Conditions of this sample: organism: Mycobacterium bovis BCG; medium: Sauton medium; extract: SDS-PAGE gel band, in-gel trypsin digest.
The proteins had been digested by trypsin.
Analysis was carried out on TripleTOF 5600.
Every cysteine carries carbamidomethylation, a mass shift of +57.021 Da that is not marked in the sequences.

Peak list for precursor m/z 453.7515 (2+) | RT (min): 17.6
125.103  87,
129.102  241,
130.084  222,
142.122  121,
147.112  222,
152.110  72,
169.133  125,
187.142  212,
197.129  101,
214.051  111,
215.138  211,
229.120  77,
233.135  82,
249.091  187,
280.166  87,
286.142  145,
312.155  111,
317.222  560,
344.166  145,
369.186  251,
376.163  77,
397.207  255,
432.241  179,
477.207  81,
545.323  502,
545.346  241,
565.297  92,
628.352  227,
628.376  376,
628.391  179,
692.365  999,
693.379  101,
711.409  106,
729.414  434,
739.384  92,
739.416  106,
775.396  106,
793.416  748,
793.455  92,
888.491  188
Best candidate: LTM[Oxidation]LDGLK, probability 99%
PTMs: oxidation on M3
Matched intensity: 62%
Neutral mass: 905.488 Da
Residues the ladder does not order: G6-L7
Fragment assignments: 129.102 y1-18, 130.084 y1-17, 147.112 y1, 187.142 a2, 197.129 b2-18, 215.138 b2, 249.091 int. TM[Oxidation], 317.222 y3, 344.166 b3-18, 397.207 y7^2+, 432.241 y4, 545.323 y5, 692.365 y6, 729.414 y7-64, 775.396 y7-18, 793.416 y7